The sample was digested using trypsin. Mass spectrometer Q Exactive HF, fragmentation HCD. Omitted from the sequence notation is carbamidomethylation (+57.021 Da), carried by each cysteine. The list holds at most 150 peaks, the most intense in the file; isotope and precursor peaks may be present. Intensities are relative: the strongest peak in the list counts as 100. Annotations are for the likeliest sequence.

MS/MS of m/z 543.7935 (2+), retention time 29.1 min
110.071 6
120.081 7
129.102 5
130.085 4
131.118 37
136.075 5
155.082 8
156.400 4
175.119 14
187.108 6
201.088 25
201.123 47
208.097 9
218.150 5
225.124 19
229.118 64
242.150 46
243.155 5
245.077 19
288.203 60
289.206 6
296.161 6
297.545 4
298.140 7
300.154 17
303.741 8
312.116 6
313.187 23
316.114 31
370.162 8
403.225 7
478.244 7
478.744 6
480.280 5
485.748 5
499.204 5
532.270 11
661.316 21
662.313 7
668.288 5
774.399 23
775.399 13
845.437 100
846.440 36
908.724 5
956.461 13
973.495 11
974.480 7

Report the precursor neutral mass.
1085.572 Da, which is the difference m/z − 1.00728 multiplied by 2.

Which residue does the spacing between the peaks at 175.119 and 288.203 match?
Gap 113.084: leucine or isoleucine (L/I), residue mass 113.084.

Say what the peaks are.
845.437 = y7+ | 229.118 = int DL | 288.203 = y2+ | 201.123 = int DL-CO | 242.150 = b2+ | 846.440 = y7+ M+1 | 774.399 = y6+ | 313.187 = b3+ | 661.316 = y5+ | 225.124 = b2-NH3+ | 245.077 = int ED | 175.119 = y1+ | 775.399 = y6+ M+1 | 956.461 = y8-NH3+ | 532.270 = y4+ | 973.495 = y8+ | 478.244 = y8-H2O++ | 478.744 = y8-H2O++ M+1 | 289.206 = y2+ M+1 | 296.161 = b3-NH3+ | 243.155 = b2+ M+1

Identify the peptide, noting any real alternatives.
{"IQALEEDLR": "99%"}

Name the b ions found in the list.
b2 and b3.

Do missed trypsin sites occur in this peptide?
There are none.

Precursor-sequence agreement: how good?
Expected m/z 543.7931; deviation +0.7 ppm.